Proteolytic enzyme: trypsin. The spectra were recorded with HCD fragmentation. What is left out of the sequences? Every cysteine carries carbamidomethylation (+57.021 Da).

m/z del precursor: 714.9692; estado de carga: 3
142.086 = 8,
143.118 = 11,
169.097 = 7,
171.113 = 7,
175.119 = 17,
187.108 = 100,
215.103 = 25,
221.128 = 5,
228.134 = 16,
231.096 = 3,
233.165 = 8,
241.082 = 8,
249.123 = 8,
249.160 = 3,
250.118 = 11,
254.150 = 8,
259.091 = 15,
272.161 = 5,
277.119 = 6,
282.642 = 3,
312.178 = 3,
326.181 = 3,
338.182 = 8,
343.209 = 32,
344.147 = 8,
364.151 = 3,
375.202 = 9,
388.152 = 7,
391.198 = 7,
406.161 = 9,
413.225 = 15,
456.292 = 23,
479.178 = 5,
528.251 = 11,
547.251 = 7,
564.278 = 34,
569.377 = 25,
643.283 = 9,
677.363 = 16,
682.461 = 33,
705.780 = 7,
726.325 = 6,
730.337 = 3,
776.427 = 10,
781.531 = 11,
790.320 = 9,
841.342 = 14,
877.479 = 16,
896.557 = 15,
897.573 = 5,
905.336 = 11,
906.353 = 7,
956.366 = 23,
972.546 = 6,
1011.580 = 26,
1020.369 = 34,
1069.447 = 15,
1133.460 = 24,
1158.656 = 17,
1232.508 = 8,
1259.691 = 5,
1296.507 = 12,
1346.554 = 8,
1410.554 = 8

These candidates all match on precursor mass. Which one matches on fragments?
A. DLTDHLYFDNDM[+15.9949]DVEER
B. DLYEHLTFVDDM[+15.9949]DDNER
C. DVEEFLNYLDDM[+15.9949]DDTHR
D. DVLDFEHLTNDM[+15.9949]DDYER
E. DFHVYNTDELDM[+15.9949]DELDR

Answer: C, DVEEFLNYLDDM[+15.9949]DDTHR. b and y ions with a match: 1 for A, 1 for B, 14 for C, 2 for D and 2 for E.

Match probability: 99%
Explained peaks:
175.119: y1
312.178: y2
413.225: y3
528.251: y4
643.283: y5
790.320: y6
905.336: y7
1020.369: y8
1133.460: y9
1296.507: y10
1410.554: y11
705.780: y11^2+
215.103: b2
344.147: b3
841.342: y7-CH4SO
956.366: y8-CH4SO
1346.554: y11-CH4SO
187.108: a2
375.202: FLN internal
388.152: EEF-H2O internal
391.198: LNY internal
406.161: EEF internal
Probably mixed in: GLTFDDVLIIPAR, 2+, precursor 715.41. Ions: b2 171.113, b3 272.161, y3 343.209, y4 456.292, y5 569.377, y6 682.461, y7 781.531, y8 896.557, y9 1011.580, y10 1158.656, y11 1259.691